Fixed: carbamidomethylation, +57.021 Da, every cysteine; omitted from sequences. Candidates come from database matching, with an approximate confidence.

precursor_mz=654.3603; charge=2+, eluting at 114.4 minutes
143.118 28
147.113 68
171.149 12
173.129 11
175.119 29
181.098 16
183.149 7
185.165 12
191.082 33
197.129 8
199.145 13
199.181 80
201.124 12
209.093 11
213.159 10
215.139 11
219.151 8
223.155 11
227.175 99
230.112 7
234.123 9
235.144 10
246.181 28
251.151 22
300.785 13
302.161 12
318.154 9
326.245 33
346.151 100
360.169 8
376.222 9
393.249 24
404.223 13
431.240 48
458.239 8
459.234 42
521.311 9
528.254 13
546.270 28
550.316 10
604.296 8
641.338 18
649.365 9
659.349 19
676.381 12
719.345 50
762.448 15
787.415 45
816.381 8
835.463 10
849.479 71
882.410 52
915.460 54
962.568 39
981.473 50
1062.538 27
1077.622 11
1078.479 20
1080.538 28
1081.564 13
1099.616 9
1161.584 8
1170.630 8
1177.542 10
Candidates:
  [-17.0265]-QPHLSLQQFVK (prob. 99%)
Elemental formula: C61H94N16O16; Share of listed intensity explained: 55%; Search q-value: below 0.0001; Observed mass: 1306.706 Da
Matched peaks: 147.113 [y1], 173.129 [internal LS-CO], 181.098 [a2], 191.082 [b2-H2O], 201.124 [internal LS], 209.093 [b2], 223.155 [internal HL-CO], 246.181 [y2], 251.151 [internal HL], 318.154 [a3], 346.151 [b3], 376.222 [y3-NH3], 393.249 [y3], 431.240 [a4], 458.239 [b8^2], 459.234 [b4], 521.311 [y4], 528.254 [b5-H2O], 546.270 [b5], 550.316 [y9^2], 641.338 [b6-H2O], 649.365 [y5], 659.349 [b6], 676.381 [internal PHLSLQ], 762.448 [y6], 787.415 [b7], 849.479 [y7], 915.460 [b8], 962.568 [y8], 1062.538 [b9], 1099.616 [y9], 1161.584 [b10]

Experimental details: Source organism: Rattus norvegicus. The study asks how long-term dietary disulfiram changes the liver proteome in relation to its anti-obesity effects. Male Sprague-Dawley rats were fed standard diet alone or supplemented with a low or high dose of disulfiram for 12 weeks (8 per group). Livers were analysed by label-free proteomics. The sample: strain: Sprague-Dawley; material: liver; treatment: disulfiram; dose: 100 mg/kg body weight; medium: standard diet; time: 12 weeks. The protein sample was treated with trypsin for digestion. Fragment spectra were generated by HCD and measured on Q Exactive.